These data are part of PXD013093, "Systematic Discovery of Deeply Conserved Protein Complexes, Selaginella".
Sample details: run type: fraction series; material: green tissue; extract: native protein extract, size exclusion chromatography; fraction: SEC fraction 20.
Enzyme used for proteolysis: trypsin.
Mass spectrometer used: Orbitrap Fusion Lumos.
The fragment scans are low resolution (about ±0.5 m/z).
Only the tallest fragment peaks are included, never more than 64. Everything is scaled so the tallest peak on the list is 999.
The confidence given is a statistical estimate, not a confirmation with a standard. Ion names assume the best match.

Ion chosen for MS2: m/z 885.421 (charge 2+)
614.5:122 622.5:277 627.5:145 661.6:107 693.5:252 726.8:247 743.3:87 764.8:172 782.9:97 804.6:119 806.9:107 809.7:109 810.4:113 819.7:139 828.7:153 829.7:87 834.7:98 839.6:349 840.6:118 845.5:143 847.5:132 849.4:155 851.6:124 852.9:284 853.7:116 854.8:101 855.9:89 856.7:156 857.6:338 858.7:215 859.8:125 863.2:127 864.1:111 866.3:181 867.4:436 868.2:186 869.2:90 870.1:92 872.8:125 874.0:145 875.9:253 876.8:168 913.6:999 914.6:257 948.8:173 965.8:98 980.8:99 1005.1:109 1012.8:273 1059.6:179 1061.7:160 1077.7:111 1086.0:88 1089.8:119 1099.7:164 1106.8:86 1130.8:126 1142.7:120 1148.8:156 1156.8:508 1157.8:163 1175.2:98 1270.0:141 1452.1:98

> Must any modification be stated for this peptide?
No, nothing to report.

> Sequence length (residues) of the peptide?
16 amino acid residues.

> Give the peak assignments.
614.5 -> b5 | 622.5 -> y5 | 693.5 -> y6 | 764.8 -> y14^2 | 839.6 -> b8-18 | 840.6 -> b8-18 isotope | 857.6 -> b8 | 858.7 -> b8 isotope | 913.6 -> y8 | 1012.8 -> y9 | 1059.6 -> b10-18 | 1077.7 -> b10 | 1099.7 -> y10 | 1130.8 -> b11-18 | 1148.8 -> b11 | 1156.8 -> y11 | 1157.8 -> y11 isotope

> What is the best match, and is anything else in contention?
IEEELGSVGYAGENFR
Conf.: confident
Could also be: n/a

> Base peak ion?
The ion observed at m/z 913.6 is y8. It represents the last 8 residues (GYAGENFR), charge 1+.

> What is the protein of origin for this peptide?
phosphopyruvate hydratase (SELMODRAFT_96269, D8RLY3), residues 477 to 492.

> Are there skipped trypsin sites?
Missed cleavages: none.